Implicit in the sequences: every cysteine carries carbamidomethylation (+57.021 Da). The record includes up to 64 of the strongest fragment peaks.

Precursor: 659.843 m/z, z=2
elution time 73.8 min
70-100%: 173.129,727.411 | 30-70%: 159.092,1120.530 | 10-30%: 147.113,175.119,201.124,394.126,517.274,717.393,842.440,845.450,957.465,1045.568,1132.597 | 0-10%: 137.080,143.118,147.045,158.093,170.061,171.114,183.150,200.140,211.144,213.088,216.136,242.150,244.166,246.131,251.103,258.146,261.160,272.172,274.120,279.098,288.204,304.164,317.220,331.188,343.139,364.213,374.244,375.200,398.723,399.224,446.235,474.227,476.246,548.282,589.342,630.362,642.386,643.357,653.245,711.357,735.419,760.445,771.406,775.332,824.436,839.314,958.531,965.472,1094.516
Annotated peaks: 159.092 is immonium W; 175.119 is y1; 1045.568 is y9; 1132.597 is y10; 845.450 is y7; 717.393 is y6; 375.200 is y3; 476.246 is y4; 589.342 is y5; 958.531 is y8; 343.139 is b3-18; 158.093 is y1-17; 274.120 is b2; 304.164 is y2
Suggested sequence: WSSLQQLTAER
Assignment confidence: confident
Calculated mass: 1317.6677 Da; Intensity explained: 23%; Cleavages seen: 10 of 10; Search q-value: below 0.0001; Precursor neutral mass: 1317.671 Da; Residues whose order the peaks leave open: none
Likely co-fragmented peptide: SIYDDPIAAAER, 2+, precursor 660.82. Ions: 201.124 is b2; 446.235 is y4; 517.274 is y5; 630.362 is y6; 727.411 is y7; 842.440 is y8; 957.465 is y9; 1120.530 is y10

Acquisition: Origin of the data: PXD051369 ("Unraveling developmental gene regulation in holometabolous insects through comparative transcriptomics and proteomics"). The sample was taken from Bombyx mori. Experimental condition: material: whole animal; time: pupa, day 3 post-pupation; stage: pupa. The peptides result from digestion with trypsin. Fragment spectra were generated by HCD and measured on Orbitrap Exploris 480.